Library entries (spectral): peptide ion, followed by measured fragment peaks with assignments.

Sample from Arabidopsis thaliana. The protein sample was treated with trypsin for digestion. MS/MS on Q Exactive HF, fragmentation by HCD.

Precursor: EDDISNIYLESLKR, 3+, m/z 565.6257
101.07	0.076
102.06	0.258 a1
110.07	0.500
119.05	0.046
120.08	0.932
129.10	0.523
130.07	0.054
130.09	0.130
136.08	0.925 imm Y
137.06	0.058
143.12	0.062
147.11	0.241
155.08	0.070
157.06	0.066
171.11	0.068
173.13	0.078 int. IS-CO
175.12	0.302 y1
175.13	0.058
175.82	0.052
177.10	0.077
181.06	0.099
185.06	0.062
185.17	0.099
197.13	0.064
199.07	0.095
200.14	0.243 y3-NH3++
201.12	0.536 int. IS
202.08	0.685 int. SN
204.13	0.081
205.10	0.093
213.09	0.056
215.14	0.228
217.08	0.063 a2
227.07	0.315 b2-H2O
228.13	0.104 int. NI
229.12	0.060 int. DI
232.14	0.104
237.12	0.332
249.16	0.132 int. IY-CO
263.18	0.065
272.17	0.070
277.16	0.220 int. IY
294.15	0.067
298.14	0.082
302.08	0.421
303.21	0.076 y2
315.17	0.324 int. ISN
342.09	0.426 b3-H2O
360.10	0.095 b3
367.20	0.074
409.17	0.106
427.18	0.447
433.22	0.116
454.76	0.320 y7++
455.18	0.073 b4-H2O
460.23	0.058
468.24	0.067
479.37	0.054
503.33	0.301 y4
504.26	0.070
511.30	0.122 y8++
517.30	0.077
542.22	0.055
561.29	0.080
568.33	0.158 y9++
587.29	0.104
605.30	0.069
611.84	1.000 y10++
632.37	0.576 y5
716.33	0.062
722.34	0.077
745.46	0.733 y6
755.88	0.122
908.52	0.973 y7
1022.60	0.081
1120.88	0.060
1725.23	0.058
Estimated probability: 0.99

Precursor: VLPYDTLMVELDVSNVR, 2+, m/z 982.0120
106.68	0.055
175.12	0.262 y1
185.16	0.249 a2
194.41	0.045
209.13	0.046
213.16	0.218 b2
215.14	0.078 int. TL
233.13	0.407 int. PY-CO
243.11	0.053
261.12	0.225 int. PY
265.39	0.050
274.19	0.064 y2
287.81	0.055
302.08	0.571
340.18	0.065
376.15	0.961 int. PYD
388.23	0.074 y3
451.07	0.046
459.19	0.212
475.26	0.279 y4
477.20	0.416 int. PYDT
562.29	0.232
572.27	0.118
574.33	0.290 y5
590.28	0.406 int. PYDTL
600.35	0.048
645.32	0.054
689.36	0.475 b6
713.34	0.051
721.32	0.276
802.44	0.473 b7
803.42	0.058
820.39	0.120
866.93	0.201 y15-H2O++
875.94	0.266 y15++
931.49	0.939 y8
949.44	0.079
1030.55	0.707 y9
1161.59	1.000 b10
1274.67	0.274 b11
1375.71	0.238 y12
1490.74	0.237 y13
1750.87	0.225 y15
Estimated probability: 0.99

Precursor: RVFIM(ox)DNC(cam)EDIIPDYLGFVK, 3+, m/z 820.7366
120.08	0.226 imm F
129.10	0.072 y1-H2O
136.08	0.152 imm Y
147.11	0.123 y1
173.13	0.040
183.15	0.479
185.17	0.045
199.07	0.039
201.12	0.170
206.11	0.040
211.14	0.396
213.09	0.143
213.16	0.034
219.15	0.075
227.10	0.134
229.12	0.181
233.16	0.131
235.11	0.162
245.08	0.045
247.14	0.150
256.18	0.052 b2
258.15	0.050
261.16	0.058
302.06	0.061
302.10	0.207
310.21	0.211
334.18	0.062 int. YLG
340.19	0.127
342.20	0.068 int. DII
376.15	0.067 int. IM(ox)D
388.25	0.045
390.20	0.043
393.25	0.046 y3
403.24	0.115 b3
405.10	0.052 int. C(cam)ED
439.26	0.396 int. DIIP
450.27	0.114 y4
453.27	0.039
455.23	0.035
469.75	0.186 y8++
489.24	0.039 int. IPDY
503.28	0.070
516.33	0.183 b4
516.68	0.218
526.73	0.183 b8++
547.80	0.277
573.22	0.051
605.27	0.035
606.37	0.115
630.34	0.189
631.01	0.054
648.77	0.238 b10++
663.36	0.186 b5
665.35	0.146
677.36	0.037
693.32	0.065 int. PDYLGF
725.88	0.282
726.40	0.240
778.42	0.071
781.21	0.044
781.39	0.049
784.39	0.192
790.40	0.050
837.40	0.055
839.93	0.147
841.44	0.062 y7
882.52	0.036
891.52	0.036
892.44	0.064 b7
894.29	0.057
899.42	0.205 y15++
900.44	0.039
938.50	1.000 y8
940.49	0.044
945.01	0.226
945.51	0.303
946.49	0.042
998.50	0.187
1032.34	0.129
1051.56	0.143
1052.59	0.051
1094.37	0.042
1094.60	0.509
1111.57	0.155
1138.55	0.040
1140.43	0.071
1144.42	0.074
1145.44	0.195
1146.43	0.044
1151.56	0.040
1164.62	0.041
1232.53	0.048 b10-CH4SO
1245.53	0.048
1251.63	0.051
1296.54	0.283 b10
1298.56	0.044
1409.62	0.194 b11
1450.75	0.204
1580.74	0.060
2364.36	0.034
Estimated probability: 0.99

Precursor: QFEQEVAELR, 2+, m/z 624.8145
101.07	0.115 a1
102.06	0.118 imm E
110.07	0.786
115.09	0.093
120.08	0.567 imm F
122.49	0.074
126.41	0.071
129.10	0.651
130.07	0.170
130.09	0.300
136.08	0.673
138.07	0.078
143.08	0.110
143.12	0.803
147.11	0.354
159.09	0.076
171.11	0.164
171.15	0.083
175.12	0.677 y1
187.11	0.101
201.12	0.155
215.10	0.129
231.11	0.409
240.10	0.078
240.13	0.113
241.08	0.080
246.18	0.122
248.14	0.157 a2
258.11	0.082
259.11	0.283 b2-NH3
267.11	0.121
275.17	0.076
276.13	0.117 b2
283.07	0.067
286.14	0.114
288.20	0.484 y2
302.08	0.502
325.12	0.066
335.15	0.078
341.15	0.078
388.15	0.115 b3-NH3
405.17	0.083 b3
417.25	0.106 y3
418.20	0.069
448.23	0.309
488.28	0.503 y4
525.23	0.140
554.76	0.077
563.26	0.104
572.27	0.078
587.35	0.289 y5
615.29	0.082
615.81	1.000 precursor-H2O++
650.29	0.872
690.34	0.137
716.39	0.429 y6
763.38	0.552
837.41	0.267
844.45	0.307 y7
850.87	0.091
921.43	0.092
973.50	0.463 y8
974.48	0.126
995.42	0.124
1232.60	0.093
Estimated probability: 0.99

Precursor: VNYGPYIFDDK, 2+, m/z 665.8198
110.07	0.175
120.08	0.262 imm F
127.09	0.072
129.10	0.559 y1-H2O
130.09	0.080 y1-NH3
136.08	0.523 imm Y
147.11	0.135 y1
155.12	0.044
159.08	0.036
169.10	0.188
175.12	0.054
183.11	0.077
184.11	0.101
186.12	0.135 a2
193.10	0.038 int. YG-CO
197.09	0.288 b2-NH3
201.09	0.037
201.12	0.206
211.11	0.053
214.12	1.000 b2
219.12	0.092
219.15	0.245
221.09	0.058 int. YG
226.12	0.111
229.12	0.089
233.13	0.065 int. PY-CO
234.12	0.044
244.09	0.064
244.13	0.037 y2-H2O
247.11	0.044
247.14	0.129
249.12	0.035
250.12	0.183 int. NY-CO
251.15	0.037
258.15	0.042
261.12	0.101 int. PY
262.14	0.254 y2
271.14	0.126
276.16	0.050
278.11	0.116 int. NY
286.14	0.040
301.96	0.053
318.15	0.072 int. YGP
322.14	0.035
326.14	0.040
332.16	0.103
335.14	0.055 int. NYG
344.16	0.101
353.22	0.053
360.16	0.053 b3-NH3
363.13	0.066
374.21	0.061 int. PYI
377.17	0.162 y3
381.21	0.041
389.18	0.092
403.23	0.050
417.17	0.066 b4-NH3
449.22	0.189 y7++
524.24	0.474 y4
559.27	0.039 y9++
566.30	0.038
579.29	0.192
594.29	0.049
602.28	0.066
625.27	0.034
636.30	0.081 int. PYIFD
637.32	0.222 y5
646.37	0.038
687.34	0.037
691.31	0.035
704.36	0.043
722.34	0.043
737.85	0.037
751.34	0.044
752.38	0.045
765.40	0.035
788.39	0.068
800.38	0.088 y6
819.39	0.142
829.40	0.045
851.45	0.050
885.40	0.057
897.43	0.517 y7
917.45	0.036
924.46	0.037
932.47	0.112
936.45	0.040
954.46	0.679
962.51	0.037
1021.49	0.060
1039.50	0.034
1040.49	0.048
1085.48	0.108
1102.58	0.073
1103.53	0.059
1117.52	0.499 y9
1153.58	0.037
1203.56	0.036
1214.54	0.046 y10-NH3
1231.56	0.090 y10
Estimated probability: 0.99

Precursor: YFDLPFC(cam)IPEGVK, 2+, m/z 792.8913
120.08	0.220 imm F
122.56	0.026
125.07	0.025
129.10	0.042 y1-H2O
130.09	0.026 y1-NH3
131.08	0.028
136.08	0.413 imm Y
140.41	0.024
147.11	0.053 y1
157.13	0.116
173.13	0.033
183.08	0.029
185.13	0.167
187.14	0.026
199.18	0.292
200.10	0.120
201.09	0.038
201.12	0.044
217.13	0.031
227.18	0.039
253.89	0.032
272.12	0.048
272.17	0.355
275.17	0.124
283.14	0.382 a2
302.07	0.200
311.14	0.217 b2
314.17	0.113
385.21	0.033
426.17	1.000 b3
456.24	0.034
461.25	0.117
511.25	0.040
518.24	0.049 int. LPFC(cam)
523.77	0.044 y9++
529.30	0.406 y5
533.31	0.028
574.33	0.035
580.31	0.035 y10++
585.28	0.053
617.37	0.032
642.38	0.035 y6
661.36	0.114
730.44	0.033
754.26	0.029
776.40	0.032
789.42	0.192
802.40	0.041 y7
888.50	0.177
900.42	0.034
904.47	0.032
939.46	0.036
949.48	0.038 y8
960.54	0.047
1001.58	0.127
1036.52	0.117
1046.53	0.768 y9
1130.62	0.162
1159.62	0.041 y10
1201.66	0.063
1272.69	0.046
1274.64	0.109 y11
1275.62	0.041
Estimated probability: 0.99